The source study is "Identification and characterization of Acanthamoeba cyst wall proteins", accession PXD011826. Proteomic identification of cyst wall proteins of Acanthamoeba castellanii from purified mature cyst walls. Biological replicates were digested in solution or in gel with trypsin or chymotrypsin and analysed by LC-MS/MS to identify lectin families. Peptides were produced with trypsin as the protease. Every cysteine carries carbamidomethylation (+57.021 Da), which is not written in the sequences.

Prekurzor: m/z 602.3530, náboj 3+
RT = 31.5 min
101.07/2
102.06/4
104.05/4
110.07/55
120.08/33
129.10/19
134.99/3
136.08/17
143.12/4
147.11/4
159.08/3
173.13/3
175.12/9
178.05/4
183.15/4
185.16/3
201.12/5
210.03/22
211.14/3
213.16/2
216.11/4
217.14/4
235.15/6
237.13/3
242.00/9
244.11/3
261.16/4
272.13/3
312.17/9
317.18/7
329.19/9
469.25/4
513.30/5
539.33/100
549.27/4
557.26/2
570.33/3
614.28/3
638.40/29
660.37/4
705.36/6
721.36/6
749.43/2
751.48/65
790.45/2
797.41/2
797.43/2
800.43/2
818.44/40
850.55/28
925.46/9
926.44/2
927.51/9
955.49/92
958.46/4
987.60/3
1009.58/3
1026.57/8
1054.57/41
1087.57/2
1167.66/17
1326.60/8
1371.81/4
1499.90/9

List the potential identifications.
1. ASFKDGVLHVLVPLPGR: 99%

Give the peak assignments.
539.33 y5
955.49 b9
751.48 y7
110.07 imm H
1054.57 b10
818.44 b8
120.08 imm F
638.40 y6
850.55 y8
1167.66 b11
312.17 y3-NH3
1499.90 y14
927.51 a9
175.12 y1
329.19 y3
1026.57 a10
705.36 b7
183.15 internal-PL-CO
1371.81 y13
469.25 b9-H2O^2
549.27 b5
987.60 y9
159.08 b2
272.13 internal-DGV
237.13 internal-HV
211.14 internal-PL
185.16 internal-VL-CO
213.16 internal-VL
790.45 a8
800.43 b8-H2O

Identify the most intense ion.
The peak at m/z 539.33 is y5: the last 5 residues (PLPGR), charge 1+.

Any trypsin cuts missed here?
1, on the C-terminal side of K4.

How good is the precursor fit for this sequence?
The mass error is +0.7 ppm, as the calculated m/z is 602.3526.